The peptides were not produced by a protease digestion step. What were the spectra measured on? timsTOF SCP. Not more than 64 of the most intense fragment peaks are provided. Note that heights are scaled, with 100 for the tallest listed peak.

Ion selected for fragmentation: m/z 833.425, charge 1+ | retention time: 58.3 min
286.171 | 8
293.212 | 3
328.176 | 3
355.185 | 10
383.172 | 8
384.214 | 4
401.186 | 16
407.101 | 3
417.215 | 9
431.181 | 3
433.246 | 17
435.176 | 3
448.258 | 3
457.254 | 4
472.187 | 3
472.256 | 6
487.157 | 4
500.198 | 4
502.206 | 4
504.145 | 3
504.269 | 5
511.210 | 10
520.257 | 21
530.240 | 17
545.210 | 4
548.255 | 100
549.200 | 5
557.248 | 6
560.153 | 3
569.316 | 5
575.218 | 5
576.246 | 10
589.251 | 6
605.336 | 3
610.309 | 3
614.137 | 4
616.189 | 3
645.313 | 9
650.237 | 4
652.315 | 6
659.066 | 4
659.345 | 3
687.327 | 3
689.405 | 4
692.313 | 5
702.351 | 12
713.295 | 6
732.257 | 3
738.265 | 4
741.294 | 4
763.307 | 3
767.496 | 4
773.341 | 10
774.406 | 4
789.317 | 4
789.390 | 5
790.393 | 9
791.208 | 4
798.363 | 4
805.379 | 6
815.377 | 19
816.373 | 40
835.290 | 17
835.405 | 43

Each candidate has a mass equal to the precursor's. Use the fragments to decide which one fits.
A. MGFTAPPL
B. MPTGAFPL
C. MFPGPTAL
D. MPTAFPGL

Pick D, MPTAFPGL. b and y ions matched: 1 for A, 3 for B, 2 for C and 8 for D.

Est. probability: 99%
Identified fragments: y3 at 286.171; b4-H2O at 383.172; b4 at 401.186; internal PTAF at 417.215; y4 at 433.246; y5 at 504.269; a5 at 520.257; b5-H2O at 530.240; b5 at 548.255; y6 at 605.336; b6 at 645.313; b7 at 702.351; precursor-NH3 at 816.373